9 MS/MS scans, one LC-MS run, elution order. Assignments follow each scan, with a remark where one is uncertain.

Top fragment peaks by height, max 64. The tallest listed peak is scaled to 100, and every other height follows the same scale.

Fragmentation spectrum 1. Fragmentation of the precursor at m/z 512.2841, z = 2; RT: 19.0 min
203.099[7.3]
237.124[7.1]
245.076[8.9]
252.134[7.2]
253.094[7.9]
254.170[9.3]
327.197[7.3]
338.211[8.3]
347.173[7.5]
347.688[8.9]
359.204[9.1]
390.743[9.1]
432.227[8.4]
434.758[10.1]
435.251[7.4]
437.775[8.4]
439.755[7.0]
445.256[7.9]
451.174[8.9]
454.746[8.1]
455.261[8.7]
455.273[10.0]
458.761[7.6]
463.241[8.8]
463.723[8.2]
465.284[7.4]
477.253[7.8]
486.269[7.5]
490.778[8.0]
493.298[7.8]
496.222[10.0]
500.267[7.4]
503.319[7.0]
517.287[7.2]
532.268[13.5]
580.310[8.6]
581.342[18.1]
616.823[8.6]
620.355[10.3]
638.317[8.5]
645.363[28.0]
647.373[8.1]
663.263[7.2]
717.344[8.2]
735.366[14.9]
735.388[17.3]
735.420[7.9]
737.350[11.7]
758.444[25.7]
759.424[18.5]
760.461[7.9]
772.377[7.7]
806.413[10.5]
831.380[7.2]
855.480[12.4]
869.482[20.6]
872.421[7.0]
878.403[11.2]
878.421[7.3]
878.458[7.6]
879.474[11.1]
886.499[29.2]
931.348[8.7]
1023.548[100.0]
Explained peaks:
532.268: y5
645.363: y6 +I
758.444: y7 +I
886.499: y8 +Q
620.355: b5
735.388: b6 +N(deam)
806.413: b7 +A
869.482: y8-NH3
Shortlist:
  HQIIQN(deam)AAK (85%)
  HQIIQ(deam)NAAK (10%)
Positional isomers that this scan does not fully resolve.
Mods: deamidation on N6; Monoisotopic mass: 1022.5509 Da; Precursor mass error: +2.7 ppm; Residues the ladder does not order: A8-K9

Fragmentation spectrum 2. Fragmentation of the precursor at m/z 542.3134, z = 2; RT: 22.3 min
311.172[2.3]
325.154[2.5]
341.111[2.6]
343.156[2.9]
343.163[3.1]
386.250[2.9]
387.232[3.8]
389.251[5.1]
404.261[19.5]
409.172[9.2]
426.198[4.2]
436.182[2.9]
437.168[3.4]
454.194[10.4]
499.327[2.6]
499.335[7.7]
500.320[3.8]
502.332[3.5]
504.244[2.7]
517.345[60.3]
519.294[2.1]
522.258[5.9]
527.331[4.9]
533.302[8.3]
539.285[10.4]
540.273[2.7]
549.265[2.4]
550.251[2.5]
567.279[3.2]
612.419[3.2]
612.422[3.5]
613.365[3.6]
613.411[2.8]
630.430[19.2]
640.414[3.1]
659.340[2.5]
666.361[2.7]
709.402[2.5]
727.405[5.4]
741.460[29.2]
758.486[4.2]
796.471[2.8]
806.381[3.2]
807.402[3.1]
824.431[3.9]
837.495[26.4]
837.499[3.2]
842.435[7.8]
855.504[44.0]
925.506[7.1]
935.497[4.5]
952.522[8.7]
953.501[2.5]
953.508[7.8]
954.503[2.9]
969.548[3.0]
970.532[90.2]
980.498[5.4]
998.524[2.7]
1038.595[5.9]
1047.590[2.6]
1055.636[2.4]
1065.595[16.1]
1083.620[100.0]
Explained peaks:
404.261: y3 +TRK
517.345: y4 +I
630.430: y5 +I
758.486: y6 +Q
855.504: y7 +N(-nh3)
970.532: y8 +D
454.194: b4
567.279: b5 +I
386.250: y3-H2O
387.232: y3-NH3
499.335: y4-H2O
500.320: y4-NH3
612.419: y5-H2O
741.460: y6-NH3
837.495: y7-H2O
952.522: y8-H2O
953.508: y8-NH3
436.182: b4-H2O
437.168: b4-NH3
549.265: b5-H2O
550.251: b5-NH3
426.198: a4
539.285: a5
533.302: precursor-H2O^2+
1083.620: precursor
341.111: int. DN(-nh3)Q
Shortlist:
  IDN(-nh3)QIITRK (60%)
  IDNQ(-nh3)IITRK (15%)
  anything else (25%)
Positional isomers that this scan does not fully resolve.

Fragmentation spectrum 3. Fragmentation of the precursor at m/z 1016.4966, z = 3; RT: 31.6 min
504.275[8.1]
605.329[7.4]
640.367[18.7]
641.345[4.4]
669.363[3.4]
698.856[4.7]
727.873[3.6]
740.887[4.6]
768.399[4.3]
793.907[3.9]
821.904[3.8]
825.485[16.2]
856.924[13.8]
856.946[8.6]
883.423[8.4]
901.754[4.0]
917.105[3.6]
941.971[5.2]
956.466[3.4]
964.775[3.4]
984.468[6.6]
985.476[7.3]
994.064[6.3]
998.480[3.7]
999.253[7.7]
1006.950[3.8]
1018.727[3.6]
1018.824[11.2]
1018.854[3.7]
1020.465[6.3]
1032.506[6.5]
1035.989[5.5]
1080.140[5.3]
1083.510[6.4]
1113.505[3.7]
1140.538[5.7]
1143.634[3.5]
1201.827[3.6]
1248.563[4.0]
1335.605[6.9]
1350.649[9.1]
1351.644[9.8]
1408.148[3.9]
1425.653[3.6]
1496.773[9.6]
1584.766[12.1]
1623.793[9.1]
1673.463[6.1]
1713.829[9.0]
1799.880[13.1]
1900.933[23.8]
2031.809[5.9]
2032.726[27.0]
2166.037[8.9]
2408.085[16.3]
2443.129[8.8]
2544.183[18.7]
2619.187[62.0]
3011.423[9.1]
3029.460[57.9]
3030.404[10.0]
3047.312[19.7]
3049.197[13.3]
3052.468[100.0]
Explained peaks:
504.275: y5
605.329: y6 +T
768.399: y7 +Y
883.423: y8 +D
984.468: y9 +T
1248.563: y11 +TY
1335.605: y12 +S
2408.085: y23
640.367: b6
825.485: b8 +GK
641.345: b12^2+
698.856: b13^2+ +N(deam)
1584.766: b15 +TS
856.924: b17^2+ +GA
1799.880: b18 +S
1900.933: b19 +T
1032.506: b20^2+ +Y
1140.538: b22^2+ +TD
2443.129: b23 +Y
2544.183: b24 +T
1350.649: b26^2+ +GV
1623.793: b16-H2O
941.971: b19-H2O^2+
985.476: y9 isotope
Shortlist:
  VTVKPN(deam)GKPVMEN(deam)TSGASTYTDYTGVNSK (80%)
  anything else (20%)

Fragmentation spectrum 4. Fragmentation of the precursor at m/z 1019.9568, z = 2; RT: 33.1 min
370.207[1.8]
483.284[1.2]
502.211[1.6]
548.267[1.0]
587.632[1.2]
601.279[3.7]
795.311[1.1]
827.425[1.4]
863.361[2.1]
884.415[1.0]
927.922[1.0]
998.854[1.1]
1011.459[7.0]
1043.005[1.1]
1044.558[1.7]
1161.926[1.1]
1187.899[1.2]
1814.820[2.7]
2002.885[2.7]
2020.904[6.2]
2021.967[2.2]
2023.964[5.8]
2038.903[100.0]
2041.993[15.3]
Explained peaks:
1814.820: y15
502.211: b4
601.279: b5 +V
863.361: b7 +FN(deam)
1011.459: precursor-NH3^2+
2038.903: precursor
Shortlist:
  HSYNVFN(deam)DFNHTSQATR (55%)
  HSYNVFNDFNHTSQ(deam)ATR (10%)
  anything else (35%)
Positional isomers that this scan does not fully resolve.

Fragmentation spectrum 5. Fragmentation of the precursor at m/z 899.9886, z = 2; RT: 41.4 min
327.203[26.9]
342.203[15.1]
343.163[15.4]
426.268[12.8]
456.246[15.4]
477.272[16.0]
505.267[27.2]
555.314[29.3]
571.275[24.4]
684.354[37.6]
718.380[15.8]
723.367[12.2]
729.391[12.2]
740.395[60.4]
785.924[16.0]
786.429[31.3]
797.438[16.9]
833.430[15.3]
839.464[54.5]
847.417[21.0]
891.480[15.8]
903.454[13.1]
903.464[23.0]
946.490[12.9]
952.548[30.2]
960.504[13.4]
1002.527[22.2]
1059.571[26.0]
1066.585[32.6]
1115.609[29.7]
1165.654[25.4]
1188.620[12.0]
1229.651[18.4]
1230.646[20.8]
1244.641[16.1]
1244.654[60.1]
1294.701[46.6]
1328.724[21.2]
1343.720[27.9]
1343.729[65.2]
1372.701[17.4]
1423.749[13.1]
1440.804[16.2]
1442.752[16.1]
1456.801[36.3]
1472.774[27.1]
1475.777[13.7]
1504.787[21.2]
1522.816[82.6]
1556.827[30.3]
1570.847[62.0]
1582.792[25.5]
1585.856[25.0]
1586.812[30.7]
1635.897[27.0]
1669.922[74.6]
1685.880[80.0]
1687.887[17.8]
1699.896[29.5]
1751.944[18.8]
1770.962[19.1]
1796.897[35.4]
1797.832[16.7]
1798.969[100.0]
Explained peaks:
1002.527: y9
1115.609: y10 +L
1230.646: y11 +D
1343.720: y12 +L
1442.752: y13 +V
456.246: b4
684.354: b6 +LD
797.438: b7 +L
891.480: precursor-NH3^2+
1798.969: precursor
Shortlist:
  QN(deam)LVLDLWIAGAHYGK (55%)
  Q(deam)NLVLDLWIAGAHYGK (5%)
  anything else (40%)

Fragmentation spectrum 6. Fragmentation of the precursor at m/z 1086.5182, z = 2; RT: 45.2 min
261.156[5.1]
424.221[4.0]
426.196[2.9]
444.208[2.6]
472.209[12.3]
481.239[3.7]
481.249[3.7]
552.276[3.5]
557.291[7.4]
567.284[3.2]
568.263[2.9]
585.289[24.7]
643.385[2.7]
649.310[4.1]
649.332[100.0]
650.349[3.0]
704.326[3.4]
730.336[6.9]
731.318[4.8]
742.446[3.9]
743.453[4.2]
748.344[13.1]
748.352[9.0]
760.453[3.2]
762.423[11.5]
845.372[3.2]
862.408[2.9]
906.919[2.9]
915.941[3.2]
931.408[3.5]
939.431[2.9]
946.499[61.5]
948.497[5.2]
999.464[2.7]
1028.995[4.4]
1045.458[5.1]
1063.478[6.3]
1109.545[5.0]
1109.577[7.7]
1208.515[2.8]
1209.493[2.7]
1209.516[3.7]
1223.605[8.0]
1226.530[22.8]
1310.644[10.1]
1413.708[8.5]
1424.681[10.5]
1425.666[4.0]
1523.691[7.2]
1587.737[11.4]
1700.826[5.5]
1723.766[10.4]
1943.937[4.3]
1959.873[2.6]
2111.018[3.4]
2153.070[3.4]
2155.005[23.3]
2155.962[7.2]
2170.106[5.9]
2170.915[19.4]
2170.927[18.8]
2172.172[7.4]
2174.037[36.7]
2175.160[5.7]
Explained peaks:
261.156: y3 +GGK
424.221: y4 +Y
481.239: y5 +G
552.276: y6 +A
649.332: y7 +P
762.423: y8 +L
946.499: y10 +PS
1109.577: y11 +Y
1223.605: y12 +N
1310.644: y13 +S
1424.681: y14 +N
1587.737: y15 +Y
1700.826: y16 +I
1028.995: y19^2+ +NIE
472.209: b4
585.289: b5 +I
748.352: b6 +Y
862.408: b7 +N
1063.478: b9 +SN
1226.530: b10 +Y
1523.691: b13 +PSL
704.326: y14-NH3^2+
906.919: y17-NH3^2+
567.284: b5-H2O
568.263: b5-NH3
730.336: b6-H2O
731.318: b6-NH3
845.372: b7-NH3
931.408: b8-H2O
1045.458: b9-H2O
1208.515: b10-H2O
1209.516: b10-NH3
444.208: a4
557.291: a5
Shortlist:
  N(deam)NIEIYNSNYPSLPAGYGGK (50%)
  NN(deam)IEIYNSNYPSLPAGYGGK (45%)
Positional isomers that this scan does not fully resolve.

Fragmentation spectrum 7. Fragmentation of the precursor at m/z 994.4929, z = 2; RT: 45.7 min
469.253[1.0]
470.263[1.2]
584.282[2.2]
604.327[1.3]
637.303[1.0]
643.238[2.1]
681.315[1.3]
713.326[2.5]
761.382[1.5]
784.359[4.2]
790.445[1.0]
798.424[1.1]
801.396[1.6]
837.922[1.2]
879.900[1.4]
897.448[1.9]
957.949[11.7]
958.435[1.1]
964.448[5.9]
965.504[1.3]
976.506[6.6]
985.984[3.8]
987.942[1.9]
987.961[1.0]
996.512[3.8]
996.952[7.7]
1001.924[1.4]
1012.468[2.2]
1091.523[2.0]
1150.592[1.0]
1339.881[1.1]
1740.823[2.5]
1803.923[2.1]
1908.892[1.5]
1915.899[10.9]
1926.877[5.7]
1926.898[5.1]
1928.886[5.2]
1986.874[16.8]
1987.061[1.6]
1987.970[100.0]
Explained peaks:
604.327: y4
976.506: y8
1091.523: y9 +N(deam)
469.253: b4
584.282: b5 +D
713.326: b6 +E
784.359: b7 +A
897.448: b8 +L
1012.468: b9 +N(deam)
985.984: precursor-NH3^2+
1987.970: precursor
Shortlist:
  AFHIDEALN(deam)GMAIDKWR (90%)
Mods: deamidation on N9; Monoisotopic mass: 1986.9622 Da; Precursor mass error: +4.6 ppm; Residues the ladder does not order: A1-I4, G10-I13, D14-R17

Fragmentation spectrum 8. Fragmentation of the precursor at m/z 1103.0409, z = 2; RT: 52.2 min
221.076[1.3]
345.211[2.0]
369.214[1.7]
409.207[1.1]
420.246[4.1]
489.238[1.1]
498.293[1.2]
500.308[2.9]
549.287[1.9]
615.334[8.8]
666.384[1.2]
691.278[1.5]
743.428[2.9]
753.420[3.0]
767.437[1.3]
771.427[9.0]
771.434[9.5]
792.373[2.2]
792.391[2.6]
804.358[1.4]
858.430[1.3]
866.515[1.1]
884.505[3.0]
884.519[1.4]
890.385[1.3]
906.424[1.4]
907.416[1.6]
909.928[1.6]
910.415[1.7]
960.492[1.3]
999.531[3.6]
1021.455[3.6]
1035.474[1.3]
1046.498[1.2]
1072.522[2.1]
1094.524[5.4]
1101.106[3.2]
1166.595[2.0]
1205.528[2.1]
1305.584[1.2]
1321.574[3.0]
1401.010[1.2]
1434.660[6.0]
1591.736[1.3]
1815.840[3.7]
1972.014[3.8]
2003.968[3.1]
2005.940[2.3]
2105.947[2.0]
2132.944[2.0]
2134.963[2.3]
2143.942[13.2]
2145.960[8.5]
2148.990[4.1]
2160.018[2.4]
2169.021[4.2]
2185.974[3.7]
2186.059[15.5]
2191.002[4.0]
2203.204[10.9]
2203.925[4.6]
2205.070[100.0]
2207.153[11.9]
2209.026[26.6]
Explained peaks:
420.246: y4
549.287: y5 +E
792.391: y7 +GW
907.416: y8 +N(deam)
1021.455: y9 +N
1321.574: y12 +DNA
1434.660: y13 +L
909.928: y17^2+
1046.498: y20^2+ +SSV
500.308: b5
615.334: b6 +D
771.427: b8 +GV
884.505: b9 +L
999.531: b10 +D
890.385: y8-NH3
369.214: b4-H2O
753.420: b8-H2O
866.515: b9-H2O
1166.595: b12-H2O
743.428: a8
1094.524: precursor-NH3^2+
2205.070: precursor
Shortlist:
  LSSVLDGVLDNANN(deam)GWESVSK (95%)
Mods: deamidation on N14; Monoisotopic mass: 2204.0597 Da; Precursor mass error: +3.4 ppm; Residues the ladder does not order: S2-V4, G7-V8, N11-A12, G15-W16, S18-K21

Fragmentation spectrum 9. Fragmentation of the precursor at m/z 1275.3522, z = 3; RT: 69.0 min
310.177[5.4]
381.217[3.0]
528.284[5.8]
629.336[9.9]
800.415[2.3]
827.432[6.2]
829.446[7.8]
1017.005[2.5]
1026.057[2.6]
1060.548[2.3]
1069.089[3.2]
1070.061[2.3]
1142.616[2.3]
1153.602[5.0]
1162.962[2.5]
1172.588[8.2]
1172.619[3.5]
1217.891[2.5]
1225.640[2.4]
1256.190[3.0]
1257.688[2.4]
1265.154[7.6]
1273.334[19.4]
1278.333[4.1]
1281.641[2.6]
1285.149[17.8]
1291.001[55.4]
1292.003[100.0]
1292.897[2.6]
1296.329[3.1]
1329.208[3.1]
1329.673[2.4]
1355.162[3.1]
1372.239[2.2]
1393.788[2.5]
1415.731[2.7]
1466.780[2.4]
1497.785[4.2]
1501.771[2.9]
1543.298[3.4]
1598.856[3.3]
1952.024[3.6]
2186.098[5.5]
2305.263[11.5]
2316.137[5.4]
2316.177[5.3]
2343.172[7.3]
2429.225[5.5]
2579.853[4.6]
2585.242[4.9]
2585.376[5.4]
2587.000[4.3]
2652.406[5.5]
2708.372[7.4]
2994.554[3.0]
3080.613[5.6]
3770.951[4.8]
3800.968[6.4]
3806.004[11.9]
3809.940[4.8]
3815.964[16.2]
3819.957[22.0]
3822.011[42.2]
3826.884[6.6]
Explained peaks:
310.177: y2 +YK
381.217: y3 +A
528.284: y4 +F
629.336: y5 +T
829.446: y7 +SL
1172.588: y10 +TNQ
1501.771: y13 +SQ(deam)I
2316.137: y21
2429.225: y22 +L
1952.024: b18
2994.554: b28
2305.263: b22-NH3
Shortlist:
  TIGNITLQQNVIVLNDQSIASVSQ(deam)ITNQSLTFAYK isolated at M+1 (60%)
  TIGNITLQ(deam)QNVIVLNDQSIASVSQ(deam)ITNQSLTFAYK (5%)
  TIGNITLQQ(deam)NVIVLNDQSIASVSQ(deam)ITNQSLTFAYK (5%)
  TIGNITLQQN(deam)VIVLNDQSIASVSQ(deam)ITNQSLTFAYK (5%)
  anything else (25%)

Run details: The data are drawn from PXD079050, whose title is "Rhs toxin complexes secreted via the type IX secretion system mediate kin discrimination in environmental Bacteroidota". The sample material stems from Chryseobacterium nematophagum. The study asks how Rhs toxin complexes (RtnA, RtnB, RtnC) of Chryseobacterium nematophagum are secreted and whether secretion depends on the type IX secretion system. Culture supernatant proteins (secretomes) from wild type and a T9SS mutant were compared by label-free proteomics, three replicates each. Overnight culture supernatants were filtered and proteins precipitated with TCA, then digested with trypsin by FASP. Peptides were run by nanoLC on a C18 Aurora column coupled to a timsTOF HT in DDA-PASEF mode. Recorded for this sample: material: culture supernatant (secreted proteins); genotype: wild type; time: overnight culture; extract: TCA precipitation. Digest: trypsin. The instrument used was timsTOF HT.